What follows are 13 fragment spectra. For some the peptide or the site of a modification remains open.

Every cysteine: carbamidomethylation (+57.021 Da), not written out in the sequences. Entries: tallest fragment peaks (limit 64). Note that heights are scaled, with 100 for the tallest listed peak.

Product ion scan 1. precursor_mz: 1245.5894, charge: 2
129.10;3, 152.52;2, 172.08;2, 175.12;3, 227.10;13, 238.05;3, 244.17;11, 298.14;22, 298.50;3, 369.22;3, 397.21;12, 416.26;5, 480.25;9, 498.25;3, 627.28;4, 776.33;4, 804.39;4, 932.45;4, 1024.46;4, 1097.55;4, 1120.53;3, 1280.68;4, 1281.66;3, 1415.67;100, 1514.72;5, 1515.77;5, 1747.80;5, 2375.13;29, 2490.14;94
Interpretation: SLPEAVMTM[Oxidation]VPEAWQNDVTMPK
Estimated probability: 45%
Runners-up: SLPEAVM[Oxidation]TMVPEAWQNDVTMPK 40%
These differ only in where the modification sits.
Measured neutral mass: 2489.164 Da
Annotated peaks, taking the likeliest candidate: [(244.17, "y2"), (804.39, "y7"), (932.45, "y8"), (1415.67, "y12"), (1514.72, "y13"), (498.25, "b5"), (129.10, "y1-H2O"), (480.25, "b5-H2O"), (298.14, "int(PEA)"), (397.21, "int(PEAV)")]

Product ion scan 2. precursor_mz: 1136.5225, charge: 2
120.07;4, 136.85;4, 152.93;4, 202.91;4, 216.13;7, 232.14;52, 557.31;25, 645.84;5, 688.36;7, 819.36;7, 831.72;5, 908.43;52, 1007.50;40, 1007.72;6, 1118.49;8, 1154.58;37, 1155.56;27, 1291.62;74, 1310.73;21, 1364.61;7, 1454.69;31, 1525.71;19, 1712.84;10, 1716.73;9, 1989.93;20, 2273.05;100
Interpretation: TASKDDEAYHFVGYMPIDGR
Estimated probability: 90%
Formula: C100H146N26O33S | Calculated mass: 2271.0266 Da | Error: +1.7 ppm | Measured neutral mass: 2271.030 Da
Annotated peaks: [(232.14, "y2"), (557.31, "y5"), (908.43, "y8"), (1007.50, "y9"), (1154.58, "y10"), (1291.62, "y11"), (1454.69, "y12"), (1525.71, "y13"), (1118.49, "b10"), (1364.61, "b12"), (819.36, "y14-NH3²⁺"), (216.13, "int(SK)")]

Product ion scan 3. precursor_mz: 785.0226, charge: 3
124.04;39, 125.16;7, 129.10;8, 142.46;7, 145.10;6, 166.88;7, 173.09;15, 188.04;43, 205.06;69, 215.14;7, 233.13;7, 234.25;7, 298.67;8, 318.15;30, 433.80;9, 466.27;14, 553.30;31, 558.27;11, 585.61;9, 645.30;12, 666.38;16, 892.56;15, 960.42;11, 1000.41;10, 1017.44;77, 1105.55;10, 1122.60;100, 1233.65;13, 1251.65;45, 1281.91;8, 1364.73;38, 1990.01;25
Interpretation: TALPYWFENDVGSNNSGYYR
Estimated probability: 90%
Formula: C107H145N27O34 | Calculated mass: 2352.0447 Da | Error: +0.5 ppm | Protein's organism: Trichoplusia ni | Measured neutral mass: 2352.046 Da
Annotated peaks: [(558.27, "y4"), (645.30, "y5"), (960.42, "y8"), (1017.44, "y9"), (173.09, "b2"), (1000.41, "y9-NH3"), (145.10, "a2")]

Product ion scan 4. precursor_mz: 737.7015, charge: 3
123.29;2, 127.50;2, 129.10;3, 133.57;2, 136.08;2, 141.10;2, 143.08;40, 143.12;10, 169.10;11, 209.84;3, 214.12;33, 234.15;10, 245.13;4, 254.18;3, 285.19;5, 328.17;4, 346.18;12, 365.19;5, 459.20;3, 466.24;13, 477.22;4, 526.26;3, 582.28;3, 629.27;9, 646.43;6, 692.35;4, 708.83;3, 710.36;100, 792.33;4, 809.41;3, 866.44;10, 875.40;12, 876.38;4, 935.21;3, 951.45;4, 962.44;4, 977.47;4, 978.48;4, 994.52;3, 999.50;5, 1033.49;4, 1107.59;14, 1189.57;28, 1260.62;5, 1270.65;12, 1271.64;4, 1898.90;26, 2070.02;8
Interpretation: AAAVDQTFHYLQGVPFTMSK
Estimated probability: 99%
Formula: C101H151N25O29S | Calculated mass: 2210.0830 Da | Error: -0.2 ppm | Protein's organism: Trichoplusia ni | Measured neutral mass: 2210.083 Da
Annotated peaks: [(234.15, "y2"), (365.19, "y3"), (466.24, "y4"), (710.36, "y6"), (809.41, "y7"), (866.44, "y8"), (1107.59, "y10"), (1270.65, "y11"), (1898.90, "y16"), (999.50, "y17²⁺"), (143.08, "b2"), (214.12, "b3"), (129.10, "y1-H2O"), (692.35, "y6-H2O"), (977.47, "y9-NH3"), (245.13, "int(PF)"), (328.17, "int(PFT-H2O)"), (346.18, "int(PFT)"), (477.22, "int(PFTM)"), (136.08, "imm(Y)"), (978.48, "y9-NH3 iso1")]

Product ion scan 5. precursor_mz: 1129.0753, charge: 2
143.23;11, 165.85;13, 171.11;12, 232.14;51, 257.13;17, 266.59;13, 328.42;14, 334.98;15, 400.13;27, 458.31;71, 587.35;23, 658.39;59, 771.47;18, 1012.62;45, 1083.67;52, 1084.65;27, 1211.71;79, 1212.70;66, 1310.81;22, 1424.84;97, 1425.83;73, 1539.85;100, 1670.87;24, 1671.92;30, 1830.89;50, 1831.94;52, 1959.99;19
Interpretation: VAQQCMDGGVQAQLLAELLGR
Estimated probability: 99%
Formula: C94H161N29O31S2 | Calculated mass: 2256.1355 Da | Error: +0.3 ppm | Measured neutral mass: 2256.136 Da
Annotated peaks: [(232.14, "y2"), (458.31, "y4"), (587.35, "y5"), (658.39, "y6"), (771.47, "y7"), (1012.62, "y9"), (1083.67, "y10"), (1211.71, "y11"), (1424.84, "y14"), (1539.85, "y15"), (1670.87, "y16"), (171.11, "b2"), (257.13, "int(QQ)")]

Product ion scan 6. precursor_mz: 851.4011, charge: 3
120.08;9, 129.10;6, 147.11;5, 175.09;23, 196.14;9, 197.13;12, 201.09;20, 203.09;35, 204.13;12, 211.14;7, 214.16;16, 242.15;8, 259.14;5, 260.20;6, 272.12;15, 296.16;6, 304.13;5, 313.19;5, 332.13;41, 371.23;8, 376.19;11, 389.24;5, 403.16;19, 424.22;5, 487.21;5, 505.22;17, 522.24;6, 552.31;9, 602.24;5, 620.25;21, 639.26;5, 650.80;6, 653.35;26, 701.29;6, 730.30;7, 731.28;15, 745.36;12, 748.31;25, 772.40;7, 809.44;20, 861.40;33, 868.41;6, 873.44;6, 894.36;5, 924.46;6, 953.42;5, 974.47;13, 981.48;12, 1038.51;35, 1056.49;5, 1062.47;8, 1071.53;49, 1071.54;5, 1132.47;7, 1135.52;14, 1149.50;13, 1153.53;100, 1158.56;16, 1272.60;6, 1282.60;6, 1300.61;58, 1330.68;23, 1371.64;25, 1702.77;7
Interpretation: QIQDRCQNILM[Oxidation]QM[Oxidation]LKDEDNK
Estimated probability: 90%
Formula: C102H174N32O38S3 | Calculated mass: 2551.1829 Da | Error: -0.6 ppm | Measured neutral mass: 2551.181 Da
Annotated peaks: [(147.11, "y1"), (376.19, "y3"), (505.22, "y4"), (620.25, "y5"), (242.15, "b2"), (522.24, "b8²⁺"), (129.10, "y1-H2O"), (487.21, "y4-H2O"), (602.24, "y5-H2O"), (214.16, "a2")]

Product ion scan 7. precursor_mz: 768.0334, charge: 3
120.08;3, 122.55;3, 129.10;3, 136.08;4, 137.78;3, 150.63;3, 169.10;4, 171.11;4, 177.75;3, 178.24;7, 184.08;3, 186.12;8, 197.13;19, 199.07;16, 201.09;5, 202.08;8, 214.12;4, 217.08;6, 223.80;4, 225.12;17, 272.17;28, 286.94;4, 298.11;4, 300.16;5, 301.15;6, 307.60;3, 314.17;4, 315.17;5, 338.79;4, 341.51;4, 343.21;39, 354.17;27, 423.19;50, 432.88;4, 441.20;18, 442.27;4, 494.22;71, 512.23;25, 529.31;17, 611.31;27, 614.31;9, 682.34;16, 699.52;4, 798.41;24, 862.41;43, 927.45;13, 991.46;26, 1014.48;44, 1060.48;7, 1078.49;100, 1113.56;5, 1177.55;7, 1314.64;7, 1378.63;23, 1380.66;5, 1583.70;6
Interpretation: [Gln->pyro-Glu]-QLESAVAEISNVSEGEM[Oxidation]SVAPR
Estimated probability: 99%
Formula: C95H156N26O38S | Calculated mass: 2301.0795 Da | Error: -0.5 ppm | Measured neutral mass: 2301.078 Da
Annotated peaks: [(272.17, "y2"), (343.21, "y3"), (442.27, "y4"), (529.31, "y5"), (862.41, "y8"), (991.46, "y9"), (1078.49, "y10"), (1177.55, "y11"), (1378.63, "y13"), (225.12, "b2"), (354.17, "b3"), (441.20, "b4"), (512.23, "b5"), (611.31, "b6"), (682.34, "b7"), (927.45, "y9-CH4SO"), (1014.48, "y10-CH4SO"), (1060.48, "y10-H2O"), (1113.56, "y11-CH4SO"), (1314.64, "y13-CH4SO"), (423.19, "b4-H2O"), (494.22, "b5-H2O"), (197.13, "a2"), (169.10, "int(AP)"), (171.11, "int(AV)"), (186.12, "int(NV-CO)"), (199.07, "int(ES-H2O)"), (201.09, "int(AE)"), (202.08, "int(SN)"), (214.12, "int(NV)"), (217.08, "int(ES)"), (300.16, "int(VAE)"), (301.15, "int(SNV)"), (314.17, "int(AEI)"), (315.17, "int(ISN)")]

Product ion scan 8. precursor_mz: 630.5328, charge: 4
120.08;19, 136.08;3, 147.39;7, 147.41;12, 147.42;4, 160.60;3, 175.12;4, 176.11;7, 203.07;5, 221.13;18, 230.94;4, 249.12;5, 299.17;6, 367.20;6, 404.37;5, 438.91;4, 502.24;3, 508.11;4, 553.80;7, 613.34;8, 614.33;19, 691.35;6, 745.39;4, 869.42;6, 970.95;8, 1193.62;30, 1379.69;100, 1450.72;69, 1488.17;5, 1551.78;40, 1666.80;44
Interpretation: FTDSESDADTAGESPMHRPELAR
Estimated probability: 90%
Formula: C103H159N31O41S | Calculated mass: 2518.1030 Da | Error: -0.4 ppm | Protein's organism: Trichoplusia ni | Measured neutral mass: 2518.102 Da
Annotated peaks: [(175.12, "y1"), (553.80, "y9²⁺"), (1193.62, "y10"), (1379.69, "y12"), (1450.72, "y13"), (1551.78, "y14"), (1666.80, "y15"), (869.42, "y16²⁺"), (249.12, "b2"), (221.13, "a2"), (203.07, "int(DS)"), (120.08, "imm(F)")]

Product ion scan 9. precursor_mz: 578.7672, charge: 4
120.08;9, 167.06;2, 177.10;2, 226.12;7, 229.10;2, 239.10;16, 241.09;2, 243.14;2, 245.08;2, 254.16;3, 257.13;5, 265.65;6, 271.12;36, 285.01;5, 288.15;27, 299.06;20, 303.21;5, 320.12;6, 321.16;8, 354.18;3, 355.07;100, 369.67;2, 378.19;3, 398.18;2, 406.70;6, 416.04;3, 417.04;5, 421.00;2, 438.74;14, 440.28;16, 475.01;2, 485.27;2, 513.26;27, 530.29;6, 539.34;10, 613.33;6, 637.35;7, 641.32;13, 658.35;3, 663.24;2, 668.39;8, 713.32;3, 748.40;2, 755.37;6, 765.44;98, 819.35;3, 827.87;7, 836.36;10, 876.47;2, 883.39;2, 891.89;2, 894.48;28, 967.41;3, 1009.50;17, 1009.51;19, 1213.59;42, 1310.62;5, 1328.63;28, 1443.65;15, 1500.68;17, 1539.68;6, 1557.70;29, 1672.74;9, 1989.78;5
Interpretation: MRPQQNGGDDGFDEPEVHRK
Estimated probability: 99%
Formula: C95H146N32O34S | Calculated mass: 2311.0400 Da | Error: -0.1 ppm | Measured neutral mass: 2311.040 Da
Annotated peaks: [(303.21, "y2"), (440.28, "y3"), (539.34, "y4"), (668.39, "y5"), (765.44, "y6"), (894.48, "y7"), (1009.50, "y8"), (1213.59, "y10"), (1328.63, "y11"), (1443.65, "y12"), (1500.68, "y13"), (1557.70, "y14"), (836.36, "y15²⁺"), (288.15, "b2"), (513.26, "b4"), (257.13, "b4²⁺"), (641.32, "b5"), (321.16, "b5²⁺"), (755.37, "b6"), (378.19, "b6²⁺"), (406.70, "b7²⁺"), (748.40, "y6-NH3"), (876.47, "y7-H2O"), (438.74, "y7-H2O²⁺"), (1310.62, "y11-H2O"), (713.32, "y12-H2O²⁺"), (1539.68, "y14-H2O"), (827.87, "y15-NH3²⁺"), (891.89, "y16-NH3²⁺"), (271.12, "b2-NH3"), (369.67, "b6-NH3²⁺"), (398.18, "b7-NH3²⁺"), (967.41, "b9-NH3"), (485.27, "a4"), (613.33, "a5"), (226.12, "int(PQ)"), (245.08, "int(DE)"), (254.16, "int(RP)"), (320.12, "int(DGF)"), (354.18, "int(PQQ)"), (120.08, "imm(F)")]

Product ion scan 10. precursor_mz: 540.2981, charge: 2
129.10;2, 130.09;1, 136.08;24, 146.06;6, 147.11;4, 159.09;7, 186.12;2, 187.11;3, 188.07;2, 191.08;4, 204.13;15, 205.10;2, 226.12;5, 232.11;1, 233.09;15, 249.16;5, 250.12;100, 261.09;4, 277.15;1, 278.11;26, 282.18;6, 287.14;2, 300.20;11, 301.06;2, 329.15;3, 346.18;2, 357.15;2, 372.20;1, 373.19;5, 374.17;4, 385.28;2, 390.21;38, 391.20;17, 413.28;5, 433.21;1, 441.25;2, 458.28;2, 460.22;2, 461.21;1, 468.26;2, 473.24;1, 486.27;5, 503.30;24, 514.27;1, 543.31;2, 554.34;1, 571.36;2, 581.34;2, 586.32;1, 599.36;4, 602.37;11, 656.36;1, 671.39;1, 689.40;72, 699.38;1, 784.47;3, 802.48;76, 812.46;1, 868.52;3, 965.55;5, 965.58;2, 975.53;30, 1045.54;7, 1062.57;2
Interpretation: NYLSVLWGK
Estimated probability: 99%
Formula: C52H78N12O13 | Calculated mass: 1078.5811 Da | Error: +0.5 ppm | Measured neutral mass: 1078.582 Da
Annotated peaks: [(147.11, "y1"), (204.13, "y2"), (390.21, "y3"), (503.30, "y4"), (602.37, "y5"), (689.40, "y6"), (802.48, "y7"), (965.55, "y8"), (278.11, "b2"), (391.20, "b3"), (129.10, "y1-H2O"), (130.09, "y1-NH3"), (186.12, "y2-H2O"), (187.11, "y2-NH3"), (372.20, "y3-H2O"), (486.27, "y4-NH3"), (671.39, "y6-H2O"), (784.47, "y7-H2O"), (261.09, "b2-NH3"), (373.19, "b3-H2O"), (374.17, "b3-NH3"), (460.22, "b4-H2O"), (461.21, "b4-NH3"), (250.12, "a2"), (249.16, "int(YL-CO)"), (277.15, "int(YL)"), (413.28, "int(LSVL)"), (136.08, "imm(Y)"), (159.09, "imm(W)")]

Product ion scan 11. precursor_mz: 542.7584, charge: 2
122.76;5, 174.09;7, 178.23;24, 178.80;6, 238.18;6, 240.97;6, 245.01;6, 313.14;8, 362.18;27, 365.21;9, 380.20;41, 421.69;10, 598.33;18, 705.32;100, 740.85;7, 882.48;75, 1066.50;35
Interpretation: ELHPSGMADK
Estimated probability: 60%
Runners-up: anything else 40%
Measured neutral mass: 1083.502 Da
Annotated peaks: [(705.32, "y7"), (421.69, "y8²⁺"), (380.20, "b3"), (362.18, "b3-H2O")]

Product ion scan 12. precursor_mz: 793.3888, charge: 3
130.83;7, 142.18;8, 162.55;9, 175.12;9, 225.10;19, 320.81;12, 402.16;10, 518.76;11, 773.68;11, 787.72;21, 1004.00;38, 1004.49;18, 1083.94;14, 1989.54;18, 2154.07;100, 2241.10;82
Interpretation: HSFTAETFLGPELASGWTDRR
Estimated probability: 60%
Runners-up: anything else 40%
Measured neutral mass: 2377.145 Da
Annotated peaks: [(175.12, "y1"), (1004.00, "y18²⁺"), (2154.07, "y19"), (2241.10, "y20"), (225.10, "b2"), (787.72, "p-NH3³⁺")]

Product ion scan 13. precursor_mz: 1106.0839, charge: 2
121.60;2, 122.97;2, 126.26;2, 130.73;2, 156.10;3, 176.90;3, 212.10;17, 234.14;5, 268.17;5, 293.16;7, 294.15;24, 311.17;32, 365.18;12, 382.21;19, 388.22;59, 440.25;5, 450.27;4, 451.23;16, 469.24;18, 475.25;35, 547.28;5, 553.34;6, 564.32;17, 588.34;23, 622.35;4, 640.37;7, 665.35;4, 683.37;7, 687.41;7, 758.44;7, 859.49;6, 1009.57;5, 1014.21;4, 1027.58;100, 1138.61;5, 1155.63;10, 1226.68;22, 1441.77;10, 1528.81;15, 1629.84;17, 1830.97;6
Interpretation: NPVASLTSSQAQPATAVLSPGSK
Estimated probability: 99%
Formula: C94H159N27O34 | Calculated mass: 2210.1543 Da | Error: -0.5 ppm | Protein's organism: Trichoplusia ni | Measured neutral mass: 2210.153 Da
Annotated peaks: [(234.14, "y2"), (388.22, "y4"), (475.25, "y5"), (588.34, "y6"), (687.41, "y7"), (758.44, "y8"), (859.49, "y9"), (1027.58, "y11"), (1155.63, "y12"), (1226.68, "y13"), (1441.77, "y15"), (1629.84, "y17"), (212.10, "b2"), (311.17, "b3"), (382.21, "b4"), (469.24, "b5"), (683.37, "b7"), (1009.57, "y11-H2O"), (1138.61, "y12-NH3"), (293.16, "b3-H2O"), (294.15, "b3-NH3"), (365.18, "b4-NH3"), (451.23, "b5-H2O"), (564.32, "b6-H2O"), (268.17, "int(PVA)"), (440.25, "int(PATAV)"), (553.34, "int(PATAVL)")]

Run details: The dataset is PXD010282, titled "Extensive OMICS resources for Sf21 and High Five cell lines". Organisms in this study: Spodoptera frugiperda and Trichoplusia ni. The digestion used trypsin. Multiply charged fragments may be listed at their singly charged m/z, since the data were charge-deconvoluted.